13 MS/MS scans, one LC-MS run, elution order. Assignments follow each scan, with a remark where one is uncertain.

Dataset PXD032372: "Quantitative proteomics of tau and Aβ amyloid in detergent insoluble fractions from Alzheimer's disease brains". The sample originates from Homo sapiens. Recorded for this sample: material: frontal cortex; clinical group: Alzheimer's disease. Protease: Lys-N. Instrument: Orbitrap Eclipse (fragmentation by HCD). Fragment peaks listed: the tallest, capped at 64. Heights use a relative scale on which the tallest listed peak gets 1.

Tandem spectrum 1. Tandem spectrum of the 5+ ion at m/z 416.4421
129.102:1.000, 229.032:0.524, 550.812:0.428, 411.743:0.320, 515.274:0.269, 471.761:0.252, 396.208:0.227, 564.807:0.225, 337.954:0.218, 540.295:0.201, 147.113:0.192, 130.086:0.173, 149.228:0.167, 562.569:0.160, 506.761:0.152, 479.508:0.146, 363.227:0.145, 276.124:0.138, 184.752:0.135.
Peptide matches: {"KRAVSREDSVKPGAHLTVK": "90%"}
Error: -0.7 ppm; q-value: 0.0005; Protein's organism: Homo sapiens
Fragment assignments:
| m/z | ion |
|---|---|
| 147.113 | y1 |
| 411.743 | y8^2 |
| 471.761 | b8^2 |
| 515.274 | b9^2 |
| 564.807 | b10^2 |
| 540.295 | b15^3 |
| 129.102 | y1-H2O |
| 130.086 | y1-NH3 |
| 506.761 | b9-NH3^2 |

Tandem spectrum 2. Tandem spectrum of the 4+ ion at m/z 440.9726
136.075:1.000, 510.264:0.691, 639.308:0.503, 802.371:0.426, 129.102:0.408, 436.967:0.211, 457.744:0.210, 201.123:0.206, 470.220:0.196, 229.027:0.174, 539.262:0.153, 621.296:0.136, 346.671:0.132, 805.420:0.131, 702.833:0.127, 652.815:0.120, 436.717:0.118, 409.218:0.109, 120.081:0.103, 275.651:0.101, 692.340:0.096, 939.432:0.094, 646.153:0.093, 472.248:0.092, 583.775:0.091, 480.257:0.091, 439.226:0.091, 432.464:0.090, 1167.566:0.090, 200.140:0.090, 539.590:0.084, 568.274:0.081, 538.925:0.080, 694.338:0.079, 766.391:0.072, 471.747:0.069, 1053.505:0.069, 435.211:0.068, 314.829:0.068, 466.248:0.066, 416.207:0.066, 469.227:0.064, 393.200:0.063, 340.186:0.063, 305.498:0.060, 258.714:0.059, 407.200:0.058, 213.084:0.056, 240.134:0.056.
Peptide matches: {"KEVTHNIHYETYRA": "99%"}
Error: -1.6 ppm; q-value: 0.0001; Protein's organism: Homo sapiens
Fragment assignments:
| m/z | ion |
|---|---|
| 409.218 | y3 |
| 510.264 | y4 |
| 639.308 | y5 |
| 802.371 | y6 |
| 939.432 | y7 |
| 470.220 | y7^2 |
| 583.775 | y9^2 |
| 435.211 | y10^3 |
| 702.833 | y11^2 |
| 480.257 | b8^2 |
| 621.296 | y5-H2O |
| 240.134 | b2-H2O |
| 340.186 | b3-NH3 |
| 692.340 | b6-NH3 |
| 346.671 | b6-NH3^2 |
| 805.420 | b7-NH3 |
| 471.747 | b8-NH3^2 |
| 436.717 | precursor-NH3^4 |
| 201.123 | internal VT |
| 136.075 | Y immonium |
| 436.967 | precursor-NH3^4 isotope |

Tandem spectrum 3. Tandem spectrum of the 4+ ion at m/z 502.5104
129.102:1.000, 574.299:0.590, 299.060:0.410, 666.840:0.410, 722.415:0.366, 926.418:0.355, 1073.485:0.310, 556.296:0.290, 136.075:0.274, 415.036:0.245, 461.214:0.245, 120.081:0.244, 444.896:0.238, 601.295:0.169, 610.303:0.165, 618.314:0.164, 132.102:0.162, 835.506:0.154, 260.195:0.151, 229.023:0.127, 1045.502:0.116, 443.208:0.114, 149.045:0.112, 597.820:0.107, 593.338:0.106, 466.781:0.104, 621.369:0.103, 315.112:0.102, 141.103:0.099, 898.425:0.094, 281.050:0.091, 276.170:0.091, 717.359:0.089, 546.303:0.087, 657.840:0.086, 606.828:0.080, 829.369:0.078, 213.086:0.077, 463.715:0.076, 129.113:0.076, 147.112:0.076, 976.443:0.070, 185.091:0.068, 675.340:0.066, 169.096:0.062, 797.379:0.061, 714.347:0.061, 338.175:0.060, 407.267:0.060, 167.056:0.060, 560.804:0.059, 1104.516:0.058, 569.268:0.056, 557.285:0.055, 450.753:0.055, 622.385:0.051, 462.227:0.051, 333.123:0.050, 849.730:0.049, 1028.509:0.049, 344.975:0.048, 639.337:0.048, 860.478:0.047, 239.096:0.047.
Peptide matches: {"KC[Carbamidomethyl]ATITPDEARVEEFKL": "99%"}
Error: -0.9 ppm; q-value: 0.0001; Protein's organism: Homo sapiens
Fragment assignments:
| m/z | ion |
|---|---|
| 132.102 | y1 |
| 260.195 | y2 |
| 407.267 | y3 |
| 560.804 | y9^2 |
| 618.314 | y10^2 |
| 666.840 | y11^2 |
| 444.896 | y11^3 |
| 717.359 | y12^2 |
| 461.214 | b4 |
| 574.299 | b5 |
| 675.340 | b6 |
| 338.175 | b6^2 |
| 657.840 | y11-H2O^2 |
| 443.208 | b4-H2O |
| 556.296 | b5-H2O |
| 557.285 | b5-NH3 |
| 546.303 | a5 |
| 315.112 | internal C[Carbamidomethyl]AT-H2O |
| 333.123 | internal C[Carbamidomethyl]AT |
| 569.268 | internal PDEAR |
| 120.081 | F immonium |
| 129.113 | R immonium |

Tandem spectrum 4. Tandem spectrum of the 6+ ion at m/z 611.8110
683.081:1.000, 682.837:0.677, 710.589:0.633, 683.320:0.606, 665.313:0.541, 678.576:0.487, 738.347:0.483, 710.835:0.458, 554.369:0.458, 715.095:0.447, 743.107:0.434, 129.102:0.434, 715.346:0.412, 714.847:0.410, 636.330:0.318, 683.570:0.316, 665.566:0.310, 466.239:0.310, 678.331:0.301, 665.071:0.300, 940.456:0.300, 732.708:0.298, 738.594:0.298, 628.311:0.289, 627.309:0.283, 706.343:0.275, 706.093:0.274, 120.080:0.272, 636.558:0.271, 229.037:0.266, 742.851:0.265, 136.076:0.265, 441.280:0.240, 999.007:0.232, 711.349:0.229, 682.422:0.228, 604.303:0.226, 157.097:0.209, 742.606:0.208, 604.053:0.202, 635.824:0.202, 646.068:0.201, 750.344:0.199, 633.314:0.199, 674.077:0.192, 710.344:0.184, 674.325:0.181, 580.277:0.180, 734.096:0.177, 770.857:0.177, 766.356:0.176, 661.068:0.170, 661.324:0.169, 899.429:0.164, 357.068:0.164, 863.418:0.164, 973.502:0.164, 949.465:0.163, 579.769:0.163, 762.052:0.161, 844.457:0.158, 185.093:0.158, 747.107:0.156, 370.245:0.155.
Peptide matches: {"KIQALQQQADEAEDRAQGLQRELDGERERRE": "60%"}
Fragment assignments:
| m/z | ion |
|---|---|
| 466.239 | y7^2 |
| 370.245 | b3 |
| 441.280 | b4 |
| 554.369 | b5 |
| 682.422 | b6 |
| 863.418 | y14-NH3^2 |

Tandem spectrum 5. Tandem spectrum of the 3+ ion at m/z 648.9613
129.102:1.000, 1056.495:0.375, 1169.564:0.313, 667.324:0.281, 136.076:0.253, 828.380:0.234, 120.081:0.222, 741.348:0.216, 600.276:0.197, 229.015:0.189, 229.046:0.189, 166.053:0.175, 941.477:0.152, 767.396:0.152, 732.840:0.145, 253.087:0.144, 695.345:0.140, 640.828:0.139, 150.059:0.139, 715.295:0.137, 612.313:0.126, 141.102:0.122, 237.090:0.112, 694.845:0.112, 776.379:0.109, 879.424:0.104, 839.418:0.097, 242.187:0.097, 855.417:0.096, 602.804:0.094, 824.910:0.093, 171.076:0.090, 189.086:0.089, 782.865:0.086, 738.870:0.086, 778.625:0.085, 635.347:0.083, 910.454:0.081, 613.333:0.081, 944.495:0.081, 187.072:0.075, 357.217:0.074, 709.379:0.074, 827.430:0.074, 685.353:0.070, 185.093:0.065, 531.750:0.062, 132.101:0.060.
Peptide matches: {"KLAEQAERYDEMVESM[Oxidation]": "80%", "KLAEQAERYDEM[Oxidation]VESM": "10%"}
Protein's organism: Homo sapiens
Fragment assignments (first sequence):
| m/z | ion |
|---|---|
| 166.053 | y1 |
| 253.087 | y2 |
| 242.187 | b2 |
| 602.804 | b10^2 |
| 667.324 | b11^2 |
| 732.840 | b12^2 |
| 189.086 | y2-CH4SO |
| 136.076 | Y immonium |

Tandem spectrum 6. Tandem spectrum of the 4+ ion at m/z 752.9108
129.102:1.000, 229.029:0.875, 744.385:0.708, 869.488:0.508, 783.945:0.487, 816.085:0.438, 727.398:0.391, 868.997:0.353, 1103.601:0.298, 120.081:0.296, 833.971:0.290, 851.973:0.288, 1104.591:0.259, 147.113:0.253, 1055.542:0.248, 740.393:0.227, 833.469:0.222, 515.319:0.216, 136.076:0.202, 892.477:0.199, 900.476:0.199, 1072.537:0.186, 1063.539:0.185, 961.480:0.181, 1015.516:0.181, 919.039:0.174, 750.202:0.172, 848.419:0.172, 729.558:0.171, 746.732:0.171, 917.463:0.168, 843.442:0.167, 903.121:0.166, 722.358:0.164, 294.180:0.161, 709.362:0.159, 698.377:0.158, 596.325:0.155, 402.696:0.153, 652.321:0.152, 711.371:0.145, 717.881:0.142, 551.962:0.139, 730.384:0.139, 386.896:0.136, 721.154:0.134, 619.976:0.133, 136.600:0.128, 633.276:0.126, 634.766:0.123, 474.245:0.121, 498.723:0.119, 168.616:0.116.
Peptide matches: {"KLIIVEGC[Carbamidomethyl]QRQGAIVAVTGDGVNDSPALK": "90%"}
Error: +0.5 ppm; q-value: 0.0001
Fragment assignments:
| m/z | ion |
|---|---|
| 147.113 | y1 |
| 515.319 | y5 |
| 744.385 | y7 |
| 843.442 | y8 |
| 900.476 | y9 |
| 1015.516 | y10 |
| 1072.537 | y11 |
| 727.398 | b13^2 |
| 783.945 | b14^2 |
| 833.469 | b15^2 |
| 868.997 | b16^2 |
| 129.102 | y1-H2O |
| 833.971 | b15^2 isotope |

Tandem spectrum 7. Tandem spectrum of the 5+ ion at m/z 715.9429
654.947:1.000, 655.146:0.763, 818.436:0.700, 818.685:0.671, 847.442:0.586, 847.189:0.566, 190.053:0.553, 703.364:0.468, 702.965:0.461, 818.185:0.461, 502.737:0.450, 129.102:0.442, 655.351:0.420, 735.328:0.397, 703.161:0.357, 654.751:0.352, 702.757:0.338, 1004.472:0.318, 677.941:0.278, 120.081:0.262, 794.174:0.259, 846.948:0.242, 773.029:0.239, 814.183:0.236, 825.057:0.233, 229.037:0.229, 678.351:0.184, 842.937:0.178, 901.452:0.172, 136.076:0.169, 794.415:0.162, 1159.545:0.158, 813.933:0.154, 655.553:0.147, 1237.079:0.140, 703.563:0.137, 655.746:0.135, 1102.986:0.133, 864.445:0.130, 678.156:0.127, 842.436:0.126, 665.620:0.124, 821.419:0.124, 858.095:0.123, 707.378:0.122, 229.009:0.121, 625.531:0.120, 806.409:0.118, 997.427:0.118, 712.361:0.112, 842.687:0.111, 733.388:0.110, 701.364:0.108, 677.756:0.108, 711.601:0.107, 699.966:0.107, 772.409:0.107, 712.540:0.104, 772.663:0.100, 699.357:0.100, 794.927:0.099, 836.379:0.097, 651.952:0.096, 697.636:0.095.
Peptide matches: {"KAASDLM[Oxidation]SYC[Carbamidomethyl]EQHARNDPLLVGVPASENPFKD": "60%"}
Fragment assignments:
| m/z | ion |
|---|---|
| 836.379 | y7 |
| 1004.472 | y9 |
| 502.737 | y9^2 |
| 997.427 | b17^2 |
| 697.636 | b18^3 |
| 735.328 | b19^3 |
| 773.029 | b20^3 |
| 1237.079 | b22^2 |
| 825.057 | b22^3 |
| 858.095 | b23^3 |
| 678.351 | y13-NH3^2 |
| 712.540 | precursor-NH3^5 |
| 120.081 | F immonium |
| 136.076 | Y immonium |

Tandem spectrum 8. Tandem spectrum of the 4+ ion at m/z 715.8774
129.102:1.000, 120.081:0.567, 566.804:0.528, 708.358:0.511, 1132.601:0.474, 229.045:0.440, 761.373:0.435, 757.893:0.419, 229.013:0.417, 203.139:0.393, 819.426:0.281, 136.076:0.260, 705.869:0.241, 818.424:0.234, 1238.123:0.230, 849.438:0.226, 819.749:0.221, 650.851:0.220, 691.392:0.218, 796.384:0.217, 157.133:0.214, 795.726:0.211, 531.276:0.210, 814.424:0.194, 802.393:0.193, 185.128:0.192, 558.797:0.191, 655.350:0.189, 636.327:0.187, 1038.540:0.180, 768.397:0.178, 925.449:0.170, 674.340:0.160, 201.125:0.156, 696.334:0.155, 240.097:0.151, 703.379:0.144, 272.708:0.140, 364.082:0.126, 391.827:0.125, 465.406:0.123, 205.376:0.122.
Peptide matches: {"KKLGNNC[Carbamidomethyl]VFAPADVTSEKDVQTALALA": "90%"}
Error: +0.2 ppm; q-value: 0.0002; Protein's organism: Homo sapiens
Fragment assignments:
| m/z | ion |
|---|---|
| 203.139 | y2 |
| 129.102 | b2^2 |
| 531.276 | b9^2 |
| 1132.601 | b10 |
| 566.804 | b10^2 |
| 650.851 | b12^2 |
| 708.358 | b13^2 |
| 757.893 | b14^2 |
| 185.128 | y2-H2O |
| 120.081 | F immonium |

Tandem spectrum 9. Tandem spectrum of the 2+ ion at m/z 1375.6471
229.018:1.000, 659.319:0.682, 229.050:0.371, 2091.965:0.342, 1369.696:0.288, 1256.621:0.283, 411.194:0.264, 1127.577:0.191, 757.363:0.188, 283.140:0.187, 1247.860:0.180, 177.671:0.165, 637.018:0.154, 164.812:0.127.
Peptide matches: {"KAYHEQLSVAEITNAC[Carbamidomethyl]FEPANQMV": "60%"}
Fragment assignments:
| m/z | ion |
|---|---|
| 659.319 | y6 |
| 757.363 | b6 |
| 1127.577 | b10 |
| 1256.621 | b11 |
| 1369.696 | b12 |
| 2091.965 | b18 |
| 283.140 | internal PAN |
| 411.194 | internal PANQ |

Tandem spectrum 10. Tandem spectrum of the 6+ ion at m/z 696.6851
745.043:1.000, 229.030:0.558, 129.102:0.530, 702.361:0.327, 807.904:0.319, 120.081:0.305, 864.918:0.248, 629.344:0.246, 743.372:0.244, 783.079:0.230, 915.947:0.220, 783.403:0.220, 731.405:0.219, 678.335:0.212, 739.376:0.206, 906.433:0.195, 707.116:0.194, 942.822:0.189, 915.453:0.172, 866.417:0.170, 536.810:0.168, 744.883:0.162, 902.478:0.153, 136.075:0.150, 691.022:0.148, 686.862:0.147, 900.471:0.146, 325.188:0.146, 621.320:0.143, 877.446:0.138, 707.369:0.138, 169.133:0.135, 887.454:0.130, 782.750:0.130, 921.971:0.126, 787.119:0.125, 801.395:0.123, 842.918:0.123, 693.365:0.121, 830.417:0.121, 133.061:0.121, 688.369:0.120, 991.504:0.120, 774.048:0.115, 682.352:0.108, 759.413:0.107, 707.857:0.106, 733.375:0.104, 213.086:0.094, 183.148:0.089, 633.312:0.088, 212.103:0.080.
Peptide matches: {"KLQEEMLQREEAENTLQSFRQDVDNASLARLDLER": "90%"}
Error: -1.0 ppm; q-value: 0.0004; Protein's organism: Homo sapiens
Fragment assignments:
| m/z | ion |
|---|---|
| 536.810 | y9^2 |
| 629.344 | y11^2 |
| 686.862 | y12^2 |
| 702.361 | y18^3 |
| 745.043 | y19^3 |
| 782.750 | y20^3 |
| 707.857 | b11^2 |
| 743.372 | b12^2 |
| 807.904 | b13^2 |
| 864.918 | b14^2 |
| 915.453 | b15^2 |
| 691.022 | b17^3 |
| 906.433 | b15-H2O^2 |
| 120.081 | F immonium |
| 783.079 | y20^3 isotope |
| 915.947 | b15^2 isotope |

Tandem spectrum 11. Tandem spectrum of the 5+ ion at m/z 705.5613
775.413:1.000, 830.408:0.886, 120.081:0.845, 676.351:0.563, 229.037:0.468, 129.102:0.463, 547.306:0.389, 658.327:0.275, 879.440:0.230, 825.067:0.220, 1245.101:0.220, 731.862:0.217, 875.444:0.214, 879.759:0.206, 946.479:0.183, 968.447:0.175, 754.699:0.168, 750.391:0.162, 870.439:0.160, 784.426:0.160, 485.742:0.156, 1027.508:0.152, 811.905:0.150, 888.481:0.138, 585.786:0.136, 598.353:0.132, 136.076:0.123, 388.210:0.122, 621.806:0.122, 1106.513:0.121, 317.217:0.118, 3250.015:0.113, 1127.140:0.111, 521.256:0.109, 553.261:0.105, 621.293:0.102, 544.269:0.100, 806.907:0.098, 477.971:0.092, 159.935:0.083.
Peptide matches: {"KLNELADQDFPLHPRENDQLDFIVETEGLK": "90%"}
Error: +2.0 ppm; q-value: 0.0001; Protein's organism: Homo sapiens
Fragment assignments:
| m/z | ion |
|---|---|
| 317.217 | y3 |
| 547.306 | y5 |
| 676.351 | y6 |
| 775.413 | y7 |
| 388.210 | y7^2 |
| 875.444 | y15^2 |
| 598.353 | b5 |
| 784.426 | b7 |
| 1027.508 | b9 |
| 1245.101 | b21^2 |
| 830.408 | b21^3 |
| 879.440 | b22^3 |
| 129.102 | y1-H2O |
| 120.081 | F immonium |

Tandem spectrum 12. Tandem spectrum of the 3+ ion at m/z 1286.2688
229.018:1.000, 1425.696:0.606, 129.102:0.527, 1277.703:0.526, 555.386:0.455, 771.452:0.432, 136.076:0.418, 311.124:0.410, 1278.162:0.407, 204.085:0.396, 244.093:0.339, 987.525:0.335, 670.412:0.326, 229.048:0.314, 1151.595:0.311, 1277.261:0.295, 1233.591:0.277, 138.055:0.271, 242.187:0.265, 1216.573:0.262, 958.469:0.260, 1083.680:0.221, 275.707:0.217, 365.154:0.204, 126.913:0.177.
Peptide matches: {"KLTVIDTPGFGDQINNENC[Carbamidomethyl]WEPIEKYINEQYE": "60%"}
Fragment assignments:
| m/z | ion |
|---|---|
| 311.124 | y2 |
| 1425.696 | y11 |
| 242.187 | b2 |
| 555.386 | b5 |
| 670.412 | b6 |
| 771.452 | b7 |
| 1216.573 | b21^2 |
| 136.076 | Y immonium |

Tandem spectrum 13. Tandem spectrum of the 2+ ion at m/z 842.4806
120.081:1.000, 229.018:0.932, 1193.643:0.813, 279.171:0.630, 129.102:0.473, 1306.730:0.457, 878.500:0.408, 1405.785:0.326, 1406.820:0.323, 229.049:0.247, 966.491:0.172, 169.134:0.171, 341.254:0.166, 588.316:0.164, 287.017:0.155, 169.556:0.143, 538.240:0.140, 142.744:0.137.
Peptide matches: {"KVLPDPEVISDLVFL": "90%"}
Error: -1.7 ppm; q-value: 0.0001; Protein's organism: Homo sapiens
Fragment assignments:
| m/z | ion |
|---|---|
| 279.171 | y2 |
| 341.254 | b3 |
| 878.500 | b8 |
| 1193.643 | b11 |
| 1306.730 | b12 |
| 1405.785 | b13 |
| 588.316 | b11-H2O^2 |
| 120.081 | F immonium |